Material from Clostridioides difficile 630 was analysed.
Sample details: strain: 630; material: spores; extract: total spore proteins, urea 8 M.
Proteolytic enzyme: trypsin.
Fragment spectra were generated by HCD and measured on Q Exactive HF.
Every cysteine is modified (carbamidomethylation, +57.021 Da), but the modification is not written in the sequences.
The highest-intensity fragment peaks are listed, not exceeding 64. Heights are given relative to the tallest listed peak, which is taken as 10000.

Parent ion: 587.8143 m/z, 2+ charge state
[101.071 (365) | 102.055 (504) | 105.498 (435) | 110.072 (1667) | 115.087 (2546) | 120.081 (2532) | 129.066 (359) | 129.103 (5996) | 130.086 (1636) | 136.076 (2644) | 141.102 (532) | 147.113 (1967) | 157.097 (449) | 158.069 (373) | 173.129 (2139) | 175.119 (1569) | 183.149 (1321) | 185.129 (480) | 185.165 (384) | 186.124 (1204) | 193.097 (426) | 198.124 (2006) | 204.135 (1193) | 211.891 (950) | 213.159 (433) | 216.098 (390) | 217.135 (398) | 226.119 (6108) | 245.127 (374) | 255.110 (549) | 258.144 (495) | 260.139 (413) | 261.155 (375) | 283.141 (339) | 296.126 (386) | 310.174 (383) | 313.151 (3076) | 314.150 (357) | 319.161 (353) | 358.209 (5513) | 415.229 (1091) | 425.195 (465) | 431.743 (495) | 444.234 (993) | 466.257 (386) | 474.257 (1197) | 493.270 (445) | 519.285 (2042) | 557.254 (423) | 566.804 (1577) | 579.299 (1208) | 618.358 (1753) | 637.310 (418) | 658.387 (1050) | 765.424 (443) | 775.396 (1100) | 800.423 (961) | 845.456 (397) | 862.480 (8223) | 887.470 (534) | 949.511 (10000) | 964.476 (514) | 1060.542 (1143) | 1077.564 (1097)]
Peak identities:
- 101.07: imm. Q
- 120.08: imm. F
- 129.10: internal GV-CO
- 157.10: internal GV
- 175.12: y1
- 198.12: a2
- 216.10: internal QS
- 217.14: internal PF-CO
- 226.12: b2
- 245.13: internal PF
- 296.13: b3-NH3
- 313.15: b3
- 431.74: y8 2+
- 466.26: y9-H2O 2+
- 519.29: y5
- 579.30: parent-NH3 2+
- 618.36: y6
- 765.42: y7
- 845.46: y8-NH3
- 862.48: y8
- 949.51: y9
- 1060.54: y10-NH3
- 1077.56: y10
ID: PQSPFVTSGVR - 99%
Mods: none
Chemical formula: C52H83N15O16
Calculated monoisotopic mass: 1173.6142 Da
Error: -0.1 ppm
Explained intensity: 56%
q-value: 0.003
From protein: 2-methylserine hydroxymethyltransferase (glyA1, Q183S3)
Residues: 348-358
Organism: Clostridioides difficile
Neutral mass: 1173.614 Da
Order taken from the database: T7-V10